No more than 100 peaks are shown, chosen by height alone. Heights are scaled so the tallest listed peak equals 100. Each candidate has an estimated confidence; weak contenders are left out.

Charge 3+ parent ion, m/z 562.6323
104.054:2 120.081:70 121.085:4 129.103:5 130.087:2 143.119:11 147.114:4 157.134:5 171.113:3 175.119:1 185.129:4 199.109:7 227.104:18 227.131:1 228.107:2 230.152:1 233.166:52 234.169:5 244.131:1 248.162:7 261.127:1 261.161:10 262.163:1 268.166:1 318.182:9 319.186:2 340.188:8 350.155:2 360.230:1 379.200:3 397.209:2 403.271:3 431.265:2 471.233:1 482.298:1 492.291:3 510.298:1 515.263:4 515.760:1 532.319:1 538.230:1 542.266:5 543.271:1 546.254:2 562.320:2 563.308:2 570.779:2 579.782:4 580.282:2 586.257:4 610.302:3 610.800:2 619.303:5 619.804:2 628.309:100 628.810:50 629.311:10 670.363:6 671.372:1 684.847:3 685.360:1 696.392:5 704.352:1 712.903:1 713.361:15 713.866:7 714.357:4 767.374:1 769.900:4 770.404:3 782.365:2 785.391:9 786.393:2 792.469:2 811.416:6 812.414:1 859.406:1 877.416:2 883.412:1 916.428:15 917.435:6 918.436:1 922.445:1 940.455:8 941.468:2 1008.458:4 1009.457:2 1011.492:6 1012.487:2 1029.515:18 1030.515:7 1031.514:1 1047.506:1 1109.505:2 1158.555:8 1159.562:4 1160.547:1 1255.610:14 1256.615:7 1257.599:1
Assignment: FLGLPELMDKYMTK
How sure: 0.50
Alternative assignments: FLGLPEIMDKYMTK (0.50)
Precursor neutral mass: 1684.875 Da
Peaks accounted for (top candidate): y10++ at 628.309, immonium F at 120.081, a2 at 233.166, y10++ isotope at 628.810, internal-PE at 227.104, y8 at 1029.515, y7 at 916.428, y12++ at 713.361, y10 at 1255.610, internal-LG-CO at 143.119, b2 at 261.161, y10++ 2nd isotope at 629.311, b3 at 318.182, y6 at 785.391, internal-LPE at 340.188, y9 at 1158.555, internal-PE-CO at 199.109, y2 at 248.162, y8 isotope at 1030.515, y12++ isotope at 713.866, y10 isotope at 1256.615, y5 at 670.363, y7 isotope at 917.435, y1-H2O at 129.103, a2 isotope at 234.169, y10-H2O++ at 619.303, y4 at 542.266, internal-PELMD at 586.257, y1 at 147.114, internal-PELMDK at 714.357, y13++ at 769.900, immonium F isotope at 121.085, y9++ at 579.782, y8++ at 515.263, y9 isotope at 1159.562, y11++ at 684.847, internal-LG at 171.113, y3 at 379.200, a4 at 403.271, y13++ isotope at 770.404, y10-H2O++ isotope at 619.804, y6 isotope at 786.393, y9-H2O++ at 570.779, internal-GLPE at 397.209, y1-NH3 at 130.087, y9++ isotope at 580.282, internal-PE isotope at 228.107, b3 isotope at 319.186, b4 at 431.265, immonium M at 104.054, y8 2nd isotope at 1031.514, y4 isotope at 543.271, internal-DK at 244.131, y5 isotope at 671.372, y2-H2O at 230.152, y8++ isotope at 515.760, internal-GLP at 268.166, y6-H2O at 767.374, y12-H2O++ at 704.352, y7 2nd isotope at 918.436, b2 isotope at 262.163

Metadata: Species in the dataset: Nitratidesulfovibrio vulgaris str. Hildenborough and Methanococcus maripaludis S2. Experimental condition: material: whole cells; medium: CCMA medium, anaerobic, 37 °C; time: stationary phase. The proteins had been digested by trypsin. MS instrument: Orbitrap Exploris 480 | fragmentation: HCD.